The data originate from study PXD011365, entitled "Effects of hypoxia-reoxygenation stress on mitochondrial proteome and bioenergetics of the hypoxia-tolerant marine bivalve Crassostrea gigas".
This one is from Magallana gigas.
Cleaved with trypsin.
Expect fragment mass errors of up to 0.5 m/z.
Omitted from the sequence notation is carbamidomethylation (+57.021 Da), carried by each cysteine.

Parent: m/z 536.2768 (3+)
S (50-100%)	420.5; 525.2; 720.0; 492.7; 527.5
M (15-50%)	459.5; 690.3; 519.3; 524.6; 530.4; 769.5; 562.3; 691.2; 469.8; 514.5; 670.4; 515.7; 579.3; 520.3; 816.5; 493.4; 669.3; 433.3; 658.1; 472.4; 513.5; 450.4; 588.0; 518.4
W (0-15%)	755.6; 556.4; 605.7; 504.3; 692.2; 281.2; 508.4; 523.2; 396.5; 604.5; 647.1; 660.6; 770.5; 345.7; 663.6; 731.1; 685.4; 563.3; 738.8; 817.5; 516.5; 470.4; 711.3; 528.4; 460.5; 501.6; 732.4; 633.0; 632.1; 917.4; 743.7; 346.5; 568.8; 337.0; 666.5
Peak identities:
* 433.3 = y4
* 562.3 = y5
* 690.3 = y6
* 396.5 = y7^2
* 469.8 = y8^2
* 669.3 = b6
* 816.5 = b7
* 917.4 = b8
* 459.5 = b8^2
* 588.0 = b10^2
* 731.1 = b13^2
* 530.4 = precursor-18^3
* 563.3 = y5+i
* 817.5 = b7+i
Call: LPMVVEFTQESAQK
Confidence: leaning
Competing matches: RLYQEVQEEKER [doubtful]
Another sequence also explains some of the peaks.